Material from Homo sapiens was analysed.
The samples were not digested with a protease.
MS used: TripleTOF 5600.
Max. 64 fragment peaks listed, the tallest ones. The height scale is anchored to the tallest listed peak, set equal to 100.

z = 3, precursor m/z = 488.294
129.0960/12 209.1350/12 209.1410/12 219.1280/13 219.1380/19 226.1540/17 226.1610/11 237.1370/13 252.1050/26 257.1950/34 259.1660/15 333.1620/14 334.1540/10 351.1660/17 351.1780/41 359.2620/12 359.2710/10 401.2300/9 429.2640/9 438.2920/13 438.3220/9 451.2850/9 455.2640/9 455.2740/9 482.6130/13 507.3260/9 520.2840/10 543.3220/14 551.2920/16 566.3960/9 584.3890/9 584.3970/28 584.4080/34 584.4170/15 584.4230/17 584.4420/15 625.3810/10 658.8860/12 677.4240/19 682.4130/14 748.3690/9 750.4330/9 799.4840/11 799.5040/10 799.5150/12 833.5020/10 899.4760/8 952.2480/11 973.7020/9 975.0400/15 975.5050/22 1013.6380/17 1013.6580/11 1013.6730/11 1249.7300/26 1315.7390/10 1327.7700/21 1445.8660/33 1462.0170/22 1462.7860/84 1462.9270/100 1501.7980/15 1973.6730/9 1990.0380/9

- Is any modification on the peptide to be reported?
  No, there is none to report.

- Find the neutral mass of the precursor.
  The calculation (m/z − 1.00728) × 3 returns 1461.860 Da.

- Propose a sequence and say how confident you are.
  * VNHVTLSQPKIVK (prob. 99%)

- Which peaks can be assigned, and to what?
  351.1780,b3
1013.6380,y9
551.2920,b5
584.4170,y5
333.1620,b3-18
682.4130,y12^2
482.6130,precursor-17^3
359.2620,y3
658.8860,b12^2
625.3810,y11^2
799.5040,y7
334.1540,b3-17
455.2740,y12^3
507.3260,y9^2